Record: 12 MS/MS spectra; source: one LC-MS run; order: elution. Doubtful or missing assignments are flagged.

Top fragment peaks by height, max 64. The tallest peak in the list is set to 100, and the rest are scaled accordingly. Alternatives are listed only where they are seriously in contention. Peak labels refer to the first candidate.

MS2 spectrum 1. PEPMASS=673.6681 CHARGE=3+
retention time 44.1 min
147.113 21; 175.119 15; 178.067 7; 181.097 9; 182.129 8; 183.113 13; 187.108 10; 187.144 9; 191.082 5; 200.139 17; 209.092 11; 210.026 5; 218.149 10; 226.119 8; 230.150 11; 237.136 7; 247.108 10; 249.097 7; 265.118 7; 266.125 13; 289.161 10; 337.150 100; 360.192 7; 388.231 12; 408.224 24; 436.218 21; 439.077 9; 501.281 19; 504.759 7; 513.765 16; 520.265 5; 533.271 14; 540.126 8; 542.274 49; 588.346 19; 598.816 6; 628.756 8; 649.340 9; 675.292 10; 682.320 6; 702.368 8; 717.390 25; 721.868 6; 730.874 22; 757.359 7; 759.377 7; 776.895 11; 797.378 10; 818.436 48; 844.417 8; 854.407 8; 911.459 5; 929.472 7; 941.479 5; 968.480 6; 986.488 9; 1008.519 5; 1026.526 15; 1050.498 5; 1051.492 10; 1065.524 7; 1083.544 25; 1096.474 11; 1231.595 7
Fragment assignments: no ion series assigned
Ranking: unknown

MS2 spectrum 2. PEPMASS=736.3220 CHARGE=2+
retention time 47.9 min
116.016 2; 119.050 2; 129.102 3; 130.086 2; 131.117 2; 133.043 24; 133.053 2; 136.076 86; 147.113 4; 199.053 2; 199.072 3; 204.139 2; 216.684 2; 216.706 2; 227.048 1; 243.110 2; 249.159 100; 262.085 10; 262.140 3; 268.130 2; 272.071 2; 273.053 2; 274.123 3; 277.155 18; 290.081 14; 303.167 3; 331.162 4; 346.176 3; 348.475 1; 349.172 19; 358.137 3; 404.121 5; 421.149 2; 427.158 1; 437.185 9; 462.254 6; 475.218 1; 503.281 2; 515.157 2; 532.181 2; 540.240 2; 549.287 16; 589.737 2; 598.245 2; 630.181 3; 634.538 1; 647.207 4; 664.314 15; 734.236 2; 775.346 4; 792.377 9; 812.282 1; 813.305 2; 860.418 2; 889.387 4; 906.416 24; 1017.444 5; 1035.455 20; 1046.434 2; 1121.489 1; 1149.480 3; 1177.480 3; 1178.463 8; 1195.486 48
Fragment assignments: 129.10 y1-H2O, 130.09 y1-NH3, 133.04 imm(C(cam)), 136.08 imm(Y), 147.11 y1, 243.11 internal NQ, 249.16 a2, 262.09 internal C(cam)E-CO, 262.14 y2, 272.07 internal C(cam)E-H2O, 274.12 internal IC(cam), 277.16 b2, 290.08 internal C(cam)E, 331.16 y3-H2O, 349.17 y3, 358.14 internal NQD, 404.12 internal C(cam)EN, 437.19 b3, 462.25 y4, 532.18 internal C(cam)ENQ, 549.29 y5, 589.74 y10-NH3++, 598.25 y10++, 664.31 y6, 775.35 y7-NH3, 792.38 y7, 889.39 y8-NH3, 906.42 y8, 1017.44 y9-H2O, 1035.46 y9, 1177.48 y10-H2O, 1178.46 y10-NH3, 1195.49 y10
Ranking:
1. YIC(cam)ENQDSISS(fo)K	strong
2. YIC(cam)ENQDSIS(fo)SK	very weak
These differ only in where the modification sits.
Intensity explained: 88%; Bond coverage: 10 of 11; Species: Homo sapiens

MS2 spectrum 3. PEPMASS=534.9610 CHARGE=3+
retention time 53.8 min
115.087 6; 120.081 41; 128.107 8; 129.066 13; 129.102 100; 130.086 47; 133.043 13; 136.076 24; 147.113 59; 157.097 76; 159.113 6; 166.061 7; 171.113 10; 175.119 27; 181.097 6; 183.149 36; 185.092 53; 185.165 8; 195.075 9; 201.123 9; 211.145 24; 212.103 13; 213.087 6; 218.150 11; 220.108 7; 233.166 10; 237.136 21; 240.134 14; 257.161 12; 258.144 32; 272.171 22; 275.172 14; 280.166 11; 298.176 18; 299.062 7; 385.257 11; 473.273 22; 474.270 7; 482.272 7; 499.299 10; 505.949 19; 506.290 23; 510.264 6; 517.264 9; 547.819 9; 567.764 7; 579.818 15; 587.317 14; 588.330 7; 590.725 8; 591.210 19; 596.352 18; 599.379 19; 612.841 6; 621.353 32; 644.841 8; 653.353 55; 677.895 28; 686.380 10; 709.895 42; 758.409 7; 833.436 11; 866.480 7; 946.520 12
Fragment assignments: 120.08 imm(F), 129.10 y1-H2O, 130.09 y1-NH3, 147.11 y1, 157.10 a2, 183.15 internal PL-CO, 185.09 b2, 211.15 internal PL, 212.10 internal NP, 257.16 y2-H2O, 258.14 y2-NH3, 275.17 y2, 280.17 b3-H2O, 298.18 b3, 473.27 y4, 505.95 y13+++, 579.82 y10++, 587.32 y5, 644.84 y11-NH3++, 653.35 y11++, 686.38 y6, 709.90 y12++
Ranking:
1. SPLFMGK(cam)VVNPTQK	weak
2. SPLFM(cam)GKVVNPTQK	very weak
These differ only in where the modification sits.

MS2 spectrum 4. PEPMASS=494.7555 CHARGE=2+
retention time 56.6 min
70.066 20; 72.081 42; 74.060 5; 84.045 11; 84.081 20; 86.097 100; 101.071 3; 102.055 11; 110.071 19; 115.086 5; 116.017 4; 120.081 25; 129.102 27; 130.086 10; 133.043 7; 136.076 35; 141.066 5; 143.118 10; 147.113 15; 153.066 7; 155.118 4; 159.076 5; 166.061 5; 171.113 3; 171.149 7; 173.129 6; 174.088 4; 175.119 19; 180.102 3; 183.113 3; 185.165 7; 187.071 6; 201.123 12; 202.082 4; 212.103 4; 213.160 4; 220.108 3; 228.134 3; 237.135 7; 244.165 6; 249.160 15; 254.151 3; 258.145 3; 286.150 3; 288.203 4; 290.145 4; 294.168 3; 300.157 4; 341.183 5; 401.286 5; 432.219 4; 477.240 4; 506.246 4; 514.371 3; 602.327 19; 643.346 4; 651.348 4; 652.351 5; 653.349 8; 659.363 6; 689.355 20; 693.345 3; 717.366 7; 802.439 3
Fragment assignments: 86.10 imm(L/I), 159.08 a2, 175.12 y1, 187.07 b2, 258.15 internal LSG, 286.15 y3-NH3, 300.16 b3, 432.22 y4, 602.33 y6, 689.36 y7, 802.44 y8
Ranking:
1. ADLSGIT(fo)GAR	strong
Intensity explained: 29%; Bond coverage: 5 of 9; Species: Homo sapiens

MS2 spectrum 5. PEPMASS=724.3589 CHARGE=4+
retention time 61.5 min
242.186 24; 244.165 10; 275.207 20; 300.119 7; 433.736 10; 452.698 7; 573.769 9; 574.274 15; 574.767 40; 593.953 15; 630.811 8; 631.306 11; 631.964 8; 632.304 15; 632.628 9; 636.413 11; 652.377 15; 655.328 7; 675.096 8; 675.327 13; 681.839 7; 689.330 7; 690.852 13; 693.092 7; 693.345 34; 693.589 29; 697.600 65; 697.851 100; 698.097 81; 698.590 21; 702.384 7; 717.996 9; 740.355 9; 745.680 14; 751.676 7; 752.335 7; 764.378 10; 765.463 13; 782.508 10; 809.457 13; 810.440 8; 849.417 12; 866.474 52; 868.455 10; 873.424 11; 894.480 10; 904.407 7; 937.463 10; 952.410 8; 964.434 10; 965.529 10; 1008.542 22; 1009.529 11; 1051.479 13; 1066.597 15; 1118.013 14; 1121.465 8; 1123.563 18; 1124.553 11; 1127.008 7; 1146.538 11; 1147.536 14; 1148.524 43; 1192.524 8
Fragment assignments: no ion series assigned
Ranking: no peptide assigned

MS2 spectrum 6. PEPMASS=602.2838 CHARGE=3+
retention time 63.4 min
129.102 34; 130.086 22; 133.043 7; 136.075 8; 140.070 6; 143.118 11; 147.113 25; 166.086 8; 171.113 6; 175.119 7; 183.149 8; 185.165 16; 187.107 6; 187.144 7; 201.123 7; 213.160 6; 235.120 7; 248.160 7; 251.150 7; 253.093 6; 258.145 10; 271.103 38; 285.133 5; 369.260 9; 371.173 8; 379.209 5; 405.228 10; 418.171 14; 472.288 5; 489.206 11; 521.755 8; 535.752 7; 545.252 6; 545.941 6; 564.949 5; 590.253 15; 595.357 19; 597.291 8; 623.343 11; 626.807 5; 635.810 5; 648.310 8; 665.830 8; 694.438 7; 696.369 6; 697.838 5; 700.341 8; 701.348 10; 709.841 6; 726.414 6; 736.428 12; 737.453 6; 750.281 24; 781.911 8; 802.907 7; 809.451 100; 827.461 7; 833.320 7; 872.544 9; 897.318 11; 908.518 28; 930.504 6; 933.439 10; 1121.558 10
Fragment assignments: 133.04 imm(C(cam)), 185.17 a2, 213.16 b2, 253.09 y2-H2O, 271.10 y2, 285.13 internal FH, 369.26 b3, 405.23 b7++, 418.17 y3, 489.21 y4, 590.25 y5, 595.36 b5, 750.28 y6, 809.45 b7, 833.32 y7-CH4SO, 897.32 y7, 908.52 b8
Ranking:
1. LVRPEVDVM(ox)C(cam)TAFHD	very strong
Intensity explained: 45%; Bond coverage: 10 of 14; Species: Homo sapiens

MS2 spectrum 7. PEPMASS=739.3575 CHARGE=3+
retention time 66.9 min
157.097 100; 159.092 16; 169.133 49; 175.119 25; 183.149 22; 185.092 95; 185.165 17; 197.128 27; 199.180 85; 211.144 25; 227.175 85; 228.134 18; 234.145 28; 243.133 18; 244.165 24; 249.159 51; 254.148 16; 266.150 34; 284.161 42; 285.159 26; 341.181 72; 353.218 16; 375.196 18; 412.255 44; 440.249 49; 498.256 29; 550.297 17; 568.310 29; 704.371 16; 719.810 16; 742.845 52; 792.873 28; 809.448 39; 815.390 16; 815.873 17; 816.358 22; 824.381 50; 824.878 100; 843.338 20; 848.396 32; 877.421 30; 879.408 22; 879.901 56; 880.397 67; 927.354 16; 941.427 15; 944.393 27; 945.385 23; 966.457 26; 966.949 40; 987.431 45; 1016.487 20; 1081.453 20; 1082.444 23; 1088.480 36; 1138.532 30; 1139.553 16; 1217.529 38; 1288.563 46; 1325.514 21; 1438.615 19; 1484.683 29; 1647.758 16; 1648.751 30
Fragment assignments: 157.10 a2, 169.13 internal PV-CO, 183.15 internal PI-CO, 185.09 b2, 197.13 internal PV, 199.18 internal IL-CO, 211.14 internal PI, 227.18 internal IL, 228.13 internal VQ, 234.15 y2, 254.15 internal PVG, 266.15 b3-H2O, 284.16 b3, 285.16 internal GVQ, 341.18 b4, 353.22 internal PVGV, 412.26 a5, 440.25 b5, 550.30 b6-H2O, 568.31 b6, 704.37 internal PILNEH, 719.81 y12++, 815.87 y14-H2O++, 816.36 y14-NH3++, 824.88 y14++, 879.90 y15-H2O++, 880.40 y15-NH3++, 945.39 y8, 966.95 y17++, 1016.49 y18++, 1082.44 y9, 1325.51 y11, 1438.62 y12, 1648.75 y14
Ranking:
1. SPVGVQPILNEHT(fo)FC(cam)AGM(ox)SK	moderate
2. SPVGVQPILNEHTFC(cam)AGM(ox)S(fo)K	very weak
These differ only in where the modification sits.
Species: Homo sapiens

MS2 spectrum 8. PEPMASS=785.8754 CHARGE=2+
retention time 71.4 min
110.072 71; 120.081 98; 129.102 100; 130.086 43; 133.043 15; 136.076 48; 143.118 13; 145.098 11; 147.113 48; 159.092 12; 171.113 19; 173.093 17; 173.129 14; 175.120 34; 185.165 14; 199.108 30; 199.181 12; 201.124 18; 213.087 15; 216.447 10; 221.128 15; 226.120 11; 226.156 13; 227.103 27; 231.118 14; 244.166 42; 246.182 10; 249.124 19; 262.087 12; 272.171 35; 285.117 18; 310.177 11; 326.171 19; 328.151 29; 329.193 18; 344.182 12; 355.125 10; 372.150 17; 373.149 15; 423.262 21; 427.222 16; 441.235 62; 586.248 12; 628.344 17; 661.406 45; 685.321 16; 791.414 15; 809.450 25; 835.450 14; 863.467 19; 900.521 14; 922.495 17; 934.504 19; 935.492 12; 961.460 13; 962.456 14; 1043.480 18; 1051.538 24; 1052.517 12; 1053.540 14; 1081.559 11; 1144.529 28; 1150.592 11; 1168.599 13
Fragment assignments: 110.07 imm(H), 133.04 imm(C(cam)), 171.11 a2, 199.11 b2, 285.12 y2, 328.15 b3, 372.15 y3, 427.22 b4, 586.25 y5, 685.32 y6, 1043.48 y9, 1144.53 y10
Ranking:
1. TPEVTC(cam)VVVDVSHE	very strong
Intensity explained: 20%; Bond coverage: 8 of 13

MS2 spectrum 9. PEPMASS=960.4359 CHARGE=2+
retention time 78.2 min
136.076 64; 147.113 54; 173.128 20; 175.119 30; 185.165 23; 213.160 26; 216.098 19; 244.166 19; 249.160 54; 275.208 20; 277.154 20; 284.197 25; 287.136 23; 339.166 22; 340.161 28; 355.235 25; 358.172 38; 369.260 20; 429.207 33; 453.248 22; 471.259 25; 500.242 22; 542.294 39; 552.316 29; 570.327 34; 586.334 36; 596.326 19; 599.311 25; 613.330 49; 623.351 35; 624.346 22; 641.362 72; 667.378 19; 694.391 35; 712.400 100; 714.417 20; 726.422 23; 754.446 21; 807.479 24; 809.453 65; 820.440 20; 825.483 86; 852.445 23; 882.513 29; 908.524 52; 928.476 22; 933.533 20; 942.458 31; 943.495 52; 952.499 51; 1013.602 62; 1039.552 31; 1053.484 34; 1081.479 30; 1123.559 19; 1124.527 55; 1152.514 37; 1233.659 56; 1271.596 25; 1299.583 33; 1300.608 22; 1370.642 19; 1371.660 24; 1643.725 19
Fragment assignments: 136.08 imm(Y), 147.11 y1, 249.16 a2, 277.15 b2, 1081.48 y10, 1152.51 y11, 1299.58 y12, 1643.73 y16
Ranking:
1. LYGSEAFATDFQDS(fo)AAAK	very weak
2. LYGSEAFAT(fo)DFQDSAAAK	very weak
These differ only in where the modification sits.

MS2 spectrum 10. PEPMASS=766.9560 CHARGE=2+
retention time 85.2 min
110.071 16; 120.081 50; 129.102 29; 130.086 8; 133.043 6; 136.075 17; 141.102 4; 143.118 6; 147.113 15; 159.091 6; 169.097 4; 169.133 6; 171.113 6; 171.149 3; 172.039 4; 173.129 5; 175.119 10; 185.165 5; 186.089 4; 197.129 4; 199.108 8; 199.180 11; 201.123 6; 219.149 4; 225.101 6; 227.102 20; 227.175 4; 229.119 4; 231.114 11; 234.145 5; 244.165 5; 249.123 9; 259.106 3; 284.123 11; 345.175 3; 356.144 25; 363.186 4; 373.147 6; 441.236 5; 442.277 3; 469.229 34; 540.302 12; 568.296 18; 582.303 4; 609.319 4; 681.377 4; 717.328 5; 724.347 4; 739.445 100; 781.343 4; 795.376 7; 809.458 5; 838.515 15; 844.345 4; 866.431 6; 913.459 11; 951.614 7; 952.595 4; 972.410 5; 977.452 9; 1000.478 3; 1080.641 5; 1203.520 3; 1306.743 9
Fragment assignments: 129.10 y1-H2O, 130.09 y1-NH3, 147.11 y1, 199.18 a2, 227.18 b2, 244.17 y2, 1080.64 y9, 1306.74 y11
Ranking:
1. LIPEEK(cam)KPTPVPK	very weak
2. LIPEEKK(cam)PTPVPK	very weak
These differ only in where the modification sits.

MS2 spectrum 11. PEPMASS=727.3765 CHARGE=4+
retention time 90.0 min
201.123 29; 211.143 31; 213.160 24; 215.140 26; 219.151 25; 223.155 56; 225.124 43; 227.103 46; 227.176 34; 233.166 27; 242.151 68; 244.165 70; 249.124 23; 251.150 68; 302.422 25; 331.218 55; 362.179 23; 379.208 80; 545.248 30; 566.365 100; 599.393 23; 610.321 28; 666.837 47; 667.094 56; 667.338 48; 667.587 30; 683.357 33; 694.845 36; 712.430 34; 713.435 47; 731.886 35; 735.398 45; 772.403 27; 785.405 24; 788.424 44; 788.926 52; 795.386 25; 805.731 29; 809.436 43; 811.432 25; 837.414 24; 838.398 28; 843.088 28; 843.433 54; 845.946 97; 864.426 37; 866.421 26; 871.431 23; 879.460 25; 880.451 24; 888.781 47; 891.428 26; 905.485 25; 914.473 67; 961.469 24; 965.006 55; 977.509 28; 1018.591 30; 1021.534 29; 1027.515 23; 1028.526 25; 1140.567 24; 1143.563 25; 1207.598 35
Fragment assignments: no ion series assigned
Ranking: no reliable match

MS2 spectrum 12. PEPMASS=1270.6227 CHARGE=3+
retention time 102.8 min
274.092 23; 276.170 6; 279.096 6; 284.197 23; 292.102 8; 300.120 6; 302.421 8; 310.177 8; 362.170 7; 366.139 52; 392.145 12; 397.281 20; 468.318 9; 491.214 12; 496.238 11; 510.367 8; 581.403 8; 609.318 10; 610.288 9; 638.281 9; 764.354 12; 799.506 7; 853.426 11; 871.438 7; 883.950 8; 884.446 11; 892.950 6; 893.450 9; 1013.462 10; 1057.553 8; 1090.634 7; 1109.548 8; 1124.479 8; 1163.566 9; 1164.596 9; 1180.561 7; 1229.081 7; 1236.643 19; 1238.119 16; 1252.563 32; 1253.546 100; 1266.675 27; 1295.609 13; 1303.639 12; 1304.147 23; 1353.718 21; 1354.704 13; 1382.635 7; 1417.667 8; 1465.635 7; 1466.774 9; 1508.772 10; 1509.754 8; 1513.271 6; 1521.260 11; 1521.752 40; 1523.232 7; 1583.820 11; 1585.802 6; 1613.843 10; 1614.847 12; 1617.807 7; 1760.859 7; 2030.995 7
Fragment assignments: 362.17 y3-NH3, 1109.55 b9, 1163.57 b10-NH3, 1180.56 b10, 1266.68 y12, 1295.61 b11, 1353.72 y13, 1382.64 b12, 1466.77 y14, 1613.84 y15, 1614.85 y15 isotope
Ranking:
1. FATTFYQHLADSKNDNDNIFLSPLSISTAFAMTK at M+1	very weak
2. FATTFYQHLADSKNDN(deam)DNIFLSPLSISTAFAMTK	very weak
3. FATTFYQHLADSKN(deam)DNDNIFLSPLSISTAFAMTK	very weak
4. FATTFYQHLADSKNDNDN(deam)IFLSPLSISTAFAMTK	very weak

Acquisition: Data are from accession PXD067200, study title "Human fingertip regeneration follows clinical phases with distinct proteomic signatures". Organism: Homo sapiens. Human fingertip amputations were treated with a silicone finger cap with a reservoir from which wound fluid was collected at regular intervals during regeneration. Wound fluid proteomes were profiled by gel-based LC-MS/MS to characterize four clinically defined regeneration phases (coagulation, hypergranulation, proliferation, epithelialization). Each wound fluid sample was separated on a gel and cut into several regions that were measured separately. Proteolysis: trypsin. Instrument | Q Exactive HF.